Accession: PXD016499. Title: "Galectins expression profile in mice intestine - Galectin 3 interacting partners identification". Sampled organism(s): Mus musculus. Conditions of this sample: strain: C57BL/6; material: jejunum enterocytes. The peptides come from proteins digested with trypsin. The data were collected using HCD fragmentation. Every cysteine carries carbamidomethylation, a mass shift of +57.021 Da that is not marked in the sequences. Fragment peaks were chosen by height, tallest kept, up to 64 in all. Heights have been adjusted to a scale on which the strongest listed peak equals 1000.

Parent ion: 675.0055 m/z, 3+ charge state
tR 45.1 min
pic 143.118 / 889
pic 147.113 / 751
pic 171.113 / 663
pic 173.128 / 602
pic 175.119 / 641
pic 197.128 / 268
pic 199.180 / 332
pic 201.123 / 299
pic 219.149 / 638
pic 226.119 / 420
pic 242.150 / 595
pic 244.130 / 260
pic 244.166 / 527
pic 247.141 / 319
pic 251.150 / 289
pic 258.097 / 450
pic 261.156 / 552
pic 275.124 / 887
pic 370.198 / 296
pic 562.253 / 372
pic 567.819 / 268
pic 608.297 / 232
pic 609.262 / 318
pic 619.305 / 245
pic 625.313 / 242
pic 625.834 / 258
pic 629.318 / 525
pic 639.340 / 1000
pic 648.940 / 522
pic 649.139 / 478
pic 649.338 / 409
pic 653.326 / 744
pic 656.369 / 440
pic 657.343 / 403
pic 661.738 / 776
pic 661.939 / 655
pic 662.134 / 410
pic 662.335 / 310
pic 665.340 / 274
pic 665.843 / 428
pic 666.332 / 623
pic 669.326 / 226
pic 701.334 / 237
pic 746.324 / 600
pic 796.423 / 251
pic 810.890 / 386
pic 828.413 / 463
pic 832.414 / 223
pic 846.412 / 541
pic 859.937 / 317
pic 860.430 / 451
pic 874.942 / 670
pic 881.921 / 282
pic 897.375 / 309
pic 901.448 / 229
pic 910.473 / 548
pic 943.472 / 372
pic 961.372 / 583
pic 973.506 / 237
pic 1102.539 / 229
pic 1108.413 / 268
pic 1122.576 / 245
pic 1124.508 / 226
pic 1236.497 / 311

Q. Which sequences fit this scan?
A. HHLQDDVRVDLYEAANK
Estimated confidence: very high
Other possibilities: none found

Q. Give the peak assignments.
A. 147.113 y1, 244.130 y2-NH3, 261.156 y2, 275.124 b2, 370.198 b3-H2O, 608.297 b10++, 629.318 y16+++, 639.340 y11++, 669.326 prec-NH3+++, 746.324 b6, 810.890 b13++, 846.412 b14++, 874.942 y15++, 881.921 b15++, 943.472 y16++